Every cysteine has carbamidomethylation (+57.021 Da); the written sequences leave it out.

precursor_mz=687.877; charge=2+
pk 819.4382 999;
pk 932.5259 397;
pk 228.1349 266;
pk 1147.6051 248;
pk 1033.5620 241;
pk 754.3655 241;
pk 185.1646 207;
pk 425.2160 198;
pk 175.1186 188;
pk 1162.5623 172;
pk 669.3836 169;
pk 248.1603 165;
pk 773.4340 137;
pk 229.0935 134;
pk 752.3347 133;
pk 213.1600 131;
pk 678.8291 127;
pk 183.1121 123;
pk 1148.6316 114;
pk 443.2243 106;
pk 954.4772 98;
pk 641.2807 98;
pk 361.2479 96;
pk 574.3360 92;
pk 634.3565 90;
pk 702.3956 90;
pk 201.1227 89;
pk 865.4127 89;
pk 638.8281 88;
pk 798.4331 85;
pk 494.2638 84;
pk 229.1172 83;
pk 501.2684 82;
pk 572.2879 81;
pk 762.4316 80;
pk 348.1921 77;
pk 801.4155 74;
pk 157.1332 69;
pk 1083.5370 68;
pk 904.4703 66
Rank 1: INNTIGQCLLTK
Assignment confidence: almost certain
Mods: only the fixed ones; Molecular formula: C58H103N17O19S; Monoisotopic mass: 1373.7337 Da; Share of listed intensity explained: 50%; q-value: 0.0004; Taxon: Aquifex aeolicus; Measured neutral mass: 1373.739 Da
Assignments: 248.1603 y2; 361.2479 y3; 634.3565 y5; 762.4316 y6; 819.4382 y7; 932.5259 y8; 1033.5620 y9; 1147.6051 y10; 228.1349 b2; 443.2243 b4; 801.4155 y7-H2O; 425.2160 b4-H2O; 229.0935 int. NN

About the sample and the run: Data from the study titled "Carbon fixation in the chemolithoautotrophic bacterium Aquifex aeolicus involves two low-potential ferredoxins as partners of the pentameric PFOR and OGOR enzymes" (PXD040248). organism=Aquifex aeolicus. Sample conditions: strain: VF5; material: cells; medium: SME mineral medium with thiosulfate under H2/CO2; time: late exponential phase; extract: total protein extract (5% SDS), S-Trap digestion. For digestion, trypsin was used. MS2 spectra: HCD, acquired on Q Exactive.